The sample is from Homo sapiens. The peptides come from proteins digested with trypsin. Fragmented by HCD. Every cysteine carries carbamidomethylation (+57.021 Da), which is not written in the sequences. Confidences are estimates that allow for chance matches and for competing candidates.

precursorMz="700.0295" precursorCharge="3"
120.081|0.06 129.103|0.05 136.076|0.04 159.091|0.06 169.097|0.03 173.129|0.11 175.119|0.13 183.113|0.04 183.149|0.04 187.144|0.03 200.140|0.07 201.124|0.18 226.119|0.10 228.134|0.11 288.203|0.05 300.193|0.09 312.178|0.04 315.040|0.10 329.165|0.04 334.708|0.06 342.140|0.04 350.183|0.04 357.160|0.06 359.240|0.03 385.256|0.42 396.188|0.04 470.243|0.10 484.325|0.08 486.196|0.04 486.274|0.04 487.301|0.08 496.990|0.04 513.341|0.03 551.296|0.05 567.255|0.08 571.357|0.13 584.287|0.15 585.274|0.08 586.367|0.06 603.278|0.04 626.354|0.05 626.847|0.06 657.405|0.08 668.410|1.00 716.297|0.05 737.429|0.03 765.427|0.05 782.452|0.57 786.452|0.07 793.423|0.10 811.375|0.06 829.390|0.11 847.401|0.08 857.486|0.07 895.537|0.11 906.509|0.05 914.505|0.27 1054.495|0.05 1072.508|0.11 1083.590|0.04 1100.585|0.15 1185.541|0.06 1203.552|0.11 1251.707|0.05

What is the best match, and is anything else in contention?
GASGSGSVMLPAGMINPSVPIR
Conf.: confident, 99%
Other possibilities: none found

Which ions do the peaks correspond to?
668.410 y6 | 782.452 y7 | 385.256 y3 | 584.287 internal PAGMIN | 175.119 y1 | 571.357 y5 | 829.390 b10-H2O | 1203.552 b14 | 1072.508 b13 | 228.134 internal IN | 895.537 y8 | 226.119 internal PAG | 470.243 internal PAGMI | 484.325 y4 | 847.401 b10 | 200.140 internal IN-CO | 1185.541 b14-H2O | 357.160 internal PAGM | 334.708 y6^2+ | 626.354 y12^2+ | 716.297 b9-H2O | 765.427 y7-NH3 | 1054.495 b13-H2O | 288.203 y2 | 1083.590 y10 | 486.196 b7-H2O | 603.278 b8 | 342.140 b5-H2O | 169.097 internal PA